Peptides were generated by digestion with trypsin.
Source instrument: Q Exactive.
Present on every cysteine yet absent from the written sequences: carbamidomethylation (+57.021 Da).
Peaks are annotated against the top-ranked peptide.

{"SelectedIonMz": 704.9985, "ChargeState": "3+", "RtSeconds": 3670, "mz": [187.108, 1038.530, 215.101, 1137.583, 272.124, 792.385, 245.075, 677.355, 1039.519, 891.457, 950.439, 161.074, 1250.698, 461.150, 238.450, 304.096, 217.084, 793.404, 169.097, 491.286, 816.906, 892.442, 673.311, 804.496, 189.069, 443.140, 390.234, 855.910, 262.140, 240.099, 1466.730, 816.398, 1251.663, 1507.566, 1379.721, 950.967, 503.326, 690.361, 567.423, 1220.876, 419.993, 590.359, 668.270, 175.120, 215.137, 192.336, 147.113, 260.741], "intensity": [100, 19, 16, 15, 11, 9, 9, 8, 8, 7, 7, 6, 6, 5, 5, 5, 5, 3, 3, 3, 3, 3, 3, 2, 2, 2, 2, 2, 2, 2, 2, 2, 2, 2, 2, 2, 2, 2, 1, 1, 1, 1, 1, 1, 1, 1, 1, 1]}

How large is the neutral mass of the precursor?
The value is 2111.974 Da, the product of (m/z − 1.00728) and 3.

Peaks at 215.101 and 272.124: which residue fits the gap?
The distance between the peaks is 57.023, which fits the residue mass of glycine (G), 57.021.

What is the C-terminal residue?
Lysine [K].

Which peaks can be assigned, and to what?
y1+ +K	147.11
y2+ +D	262.14
y3+ +K	390.23
y4+ +T	491.29
y5+ +W	677.36
y6+ +D	792.39
y7+ +V	891.46
y8+ +F	1038.53
y9+ +V	1137.58
y10+ +I	1250.70
y11+ +E	1379.72
y11++	690.36
y12+ +S	1466.73
y14++ +DE	855.91
b2+ +DV	215.10
b3+ +G	272.12
a2+	187.11
internal-GM-CO	161.07
internal-GM	189.07
internal-ES	217.08
internal-DE	245.08
internal-GMD	304.10
internal-DESE	461.15

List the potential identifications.
1. DVGMDESEIVFVDWTKDK (0.99)

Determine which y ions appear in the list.
y1, y2, y3, y4, y5, y6, y7, y8, y9, y10, y11, y12 and y14.